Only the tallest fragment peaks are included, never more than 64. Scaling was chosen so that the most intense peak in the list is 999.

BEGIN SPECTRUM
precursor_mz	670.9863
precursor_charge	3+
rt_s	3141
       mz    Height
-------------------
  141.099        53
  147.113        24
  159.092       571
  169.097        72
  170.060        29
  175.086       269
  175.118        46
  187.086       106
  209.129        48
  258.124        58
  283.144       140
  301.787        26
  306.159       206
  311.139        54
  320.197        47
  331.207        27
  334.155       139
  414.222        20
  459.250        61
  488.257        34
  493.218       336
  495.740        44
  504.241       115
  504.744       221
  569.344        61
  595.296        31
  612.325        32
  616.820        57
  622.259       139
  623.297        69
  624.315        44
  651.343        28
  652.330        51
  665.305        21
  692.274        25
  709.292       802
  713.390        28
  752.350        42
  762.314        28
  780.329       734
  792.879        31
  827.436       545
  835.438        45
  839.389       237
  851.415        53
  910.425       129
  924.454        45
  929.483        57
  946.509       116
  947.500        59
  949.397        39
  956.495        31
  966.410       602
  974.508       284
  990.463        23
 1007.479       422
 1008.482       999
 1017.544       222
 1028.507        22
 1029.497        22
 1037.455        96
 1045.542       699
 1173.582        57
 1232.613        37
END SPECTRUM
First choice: ALRLDSGNFAWASEGC[Carbamidomethyl]TR (confidence 0.99)
PTMs: carbamidomethylation on C16
Molecular formula: C85H131N27O28S
Error: -0.3 ppm
Bond coverage: 10 of 17
From protein: 40S ribosomal protein S8 (SMACR_06264, A0A8S8ZEW7)
Protein positions: 57-74
Taxon: Sordaria macrospora
Observed mass: 2009.937 Da
Order not shown by the fragments: A1-D5, S6-G7, G15-T17
Ions assigned:
y1 175.118
y4 493.218
y5 622.259
y6 709.292
y7 780.329
y8 966.410
y9 1037.455
b5 569.344
b7 713.390
b8 827.436
b8(2+) 414.222
b9 974.508
b10 1045.542
y7-18 762.314
b9-18 956.495
b10-17 1028.507
a9 946.509
a10 1017.544
precursor-17(3+) 665.305
internal-AW 258.124
immonium W 159.092
Looks chimeric with: FWPASEYEVGR, charge 2, m/z 670.82; its peaks: y3 331.207, b2 334.155, y7 839.389, y8 910.425, y9 1007.479

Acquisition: Organism: Sordaria macrospora. The sample: strain: R19027 (wild type); genotype: wild type; genome: PRJNA391581; material: mycelium; time: 7 days; medium: BMM liquid medium; method: trypsin digestion, pH 8. Digestion was done with trypsin.